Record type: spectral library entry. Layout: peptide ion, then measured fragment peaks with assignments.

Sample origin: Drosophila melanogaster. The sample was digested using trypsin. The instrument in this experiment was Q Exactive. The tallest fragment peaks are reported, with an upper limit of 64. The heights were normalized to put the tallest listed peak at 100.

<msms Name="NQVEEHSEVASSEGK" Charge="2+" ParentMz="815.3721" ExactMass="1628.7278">
<Mz>126.054 129.102 130.086 132.077 138.054 144.065 147.112 186.076 186.123 204.086 204.135 209.055 226.082 239.094 243.109 285.009 299.061 315.166 325.150 333.175 342.177 355.070 359.027 420.209 454.194 471.220 507.241 571.259 578.277 600.263 644.789 677.346 694.321 711.294 737.320 749.344 749.839 763.342 763.837 782.330 789.341 797.858 798.353 806.376 806.861 810.363 824.358 893.421 935.387 953.400 1030.484 1052.467 1121.995 1122.480 1123.498 1141.518 1159.527 1192.521 1210.532 1270.546 1288.570 1298.554 1387.637 1426.598</Mz>
<int>9 11 4 24 11 6 8 12 9 12 42 3 23 7 100 9 17 8 4 9 32 33 4 15 3 10 23 4 25 10 8 16 31 4 12 4 15 9 9 3 4 16 19 28 37 3 3 35 6 13 36 15 10 9 16 4 24 4 9 8 50 4 31 9</int>
<assignment>"" "y1-H2O" "y1-NH3" "" "" "" "y1" "" "y2-H2O" "" "y2" "" "b2-NH3" "" "b2" "" "" "y3-H2O" "b3-NH3" "y3" "b3" "" "" "y4" "b4-NH3" "b4" "y5" "y11-H2O²⁺" "y6" "b5" "y12²⁺" "y7" "y13²⁺" "" "b6" "y14-H2O²⁺" "y14-NH3²⁺" "" "" "" "" "" "" "" "p-NH3²⁺" "" "b7" "y9" "b8-H2O" "b8" "y10" "b9" "" "" "b10" "y11-H2O" "y11" "b11-H2O" "b11" "y12-H2O" "y12" "" "y13" "b13"</assignment>
</msms>
Assignment confidence: 0.99